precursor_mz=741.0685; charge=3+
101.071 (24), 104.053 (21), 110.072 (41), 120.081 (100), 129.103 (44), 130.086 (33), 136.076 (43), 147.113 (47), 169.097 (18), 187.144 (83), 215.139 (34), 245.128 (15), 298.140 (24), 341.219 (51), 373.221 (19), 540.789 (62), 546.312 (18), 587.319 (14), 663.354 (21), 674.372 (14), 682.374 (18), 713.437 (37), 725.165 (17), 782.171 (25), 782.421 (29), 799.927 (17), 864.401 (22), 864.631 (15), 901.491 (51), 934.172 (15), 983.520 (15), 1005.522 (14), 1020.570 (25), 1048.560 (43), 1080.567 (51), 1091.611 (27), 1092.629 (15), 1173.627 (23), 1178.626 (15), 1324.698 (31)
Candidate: GAFRIEINFPAEYPFKPPK 90%
Modifications: none; Elemental formula: C108H157N25O26; Mass error: +4.7 ppm; Share of listed intensity explained: 50%; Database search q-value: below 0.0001; Source protein: Ubiquitin-conjugating enzyme E2 L3 (Ube2l3, P68037); Protein's organism: Mus musculus; Measured neutral mass: 2220.184 Da
What each peak is: imm. F at 120.08, b8 at 901.49, y3 at 341.22, y1 at 147.11, y1-H2O at 129.10, b9 at 1048.56, imm. Y at 136.08, y6 at 713.44, y1-NH3 at 130.09, a9 at 1020.57, a2 at 101.07, int. PAE at 298.14, y10 at 1173.63, int. PFK at 373.22, int. PA at 169.10, int. FP at 245.13, y10++ at 587.32

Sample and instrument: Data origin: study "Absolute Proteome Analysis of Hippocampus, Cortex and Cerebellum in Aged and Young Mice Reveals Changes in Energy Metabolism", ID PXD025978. The specimen is from Mus musculus. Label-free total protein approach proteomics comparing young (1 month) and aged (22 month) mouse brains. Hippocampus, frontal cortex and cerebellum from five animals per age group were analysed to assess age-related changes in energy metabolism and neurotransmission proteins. Conditions of this sample: strain: C57BL/10J; extract: SDS lysate, MED FASP LysC and trypsin digest. The proteins had been digested by trypsin. Acquired on Q Exactive HF with HCD.